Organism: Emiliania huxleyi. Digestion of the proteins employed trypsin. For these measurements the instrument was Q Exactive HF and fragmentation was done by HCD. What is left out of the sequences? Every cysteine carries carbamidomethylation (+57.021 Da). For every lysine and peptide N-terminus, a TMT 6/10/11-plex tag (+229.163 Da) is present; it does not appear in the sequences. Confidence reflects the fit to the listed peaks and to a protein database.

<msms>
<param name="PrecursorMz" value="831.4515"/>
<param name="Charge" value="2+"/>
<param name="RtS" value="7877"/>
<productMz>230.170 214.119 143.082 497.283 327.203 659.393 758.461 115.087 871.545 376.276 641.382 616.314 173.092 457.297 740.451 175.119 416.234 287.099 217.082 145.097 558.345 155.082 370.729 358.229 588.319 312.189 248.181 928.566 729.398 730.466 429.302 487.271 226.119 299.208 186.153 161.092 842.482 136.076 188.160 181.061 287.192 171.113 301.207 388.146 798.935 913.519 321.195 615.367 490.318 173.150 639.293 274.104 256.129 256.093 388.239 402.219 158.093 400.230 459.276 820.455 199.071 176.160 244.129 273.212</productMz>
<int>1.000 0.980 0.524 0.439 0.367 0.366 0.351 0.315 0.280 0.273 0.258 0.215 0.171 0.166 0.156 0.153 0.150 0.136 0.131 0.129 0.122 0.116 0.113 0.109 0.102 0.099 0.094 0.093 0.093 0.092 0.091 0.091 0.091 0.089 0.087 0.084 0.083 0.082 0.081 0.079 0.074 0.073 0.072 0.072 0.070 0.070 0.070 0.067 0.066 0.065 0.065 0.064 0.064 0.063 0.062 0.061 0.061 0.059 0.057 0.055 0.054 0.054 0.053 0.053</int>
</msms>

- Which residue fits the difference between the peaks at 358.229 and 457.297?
  Spacing 99.068 -> valine (V), residue mass 99.068.

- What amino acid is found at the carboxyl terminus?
  A (alanine).

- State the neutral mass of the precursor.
  Taking the proton mass 1.00728 off the m/z and then multiplying by 2 gives 1660.888 Da.

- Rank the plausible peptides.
  1) AGVTTVIGGGDTATAAA [0.99]

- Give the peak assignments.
  y2-H2O+ 143.082, y2+ 161.092, y3-H2O+ 214.119, internal ATA-H2O 226.119, whole tag 230.170, internal ATA 244.129, internal GDT-H2O 256.093, a1+ 273.212, internal GDT 274.104, internal GGGD 287.099, b1+ 301.207, internal VIGG 327.203, b2+ 358.229, a3+ 429.302, b3+ 457.297, b4+ 558.345, b5-H2O+ 641.382, b5+ 659.393, a6+ 730.466, b6-H2O+ 740.451, b6+ 758.461, b7+ 871.545, b8+ 928.566

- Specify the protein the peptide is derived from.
  Phosphoglycerate kinase (EMIHUDRAFT_442739, R1F8J4), residues 369 to 385; number of other genes with the same peptide: 1.

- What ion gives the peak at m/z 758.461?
  What appears at m/z 758.461 is b6+, namely the first 6 residues (AGVTTV), charge 1+.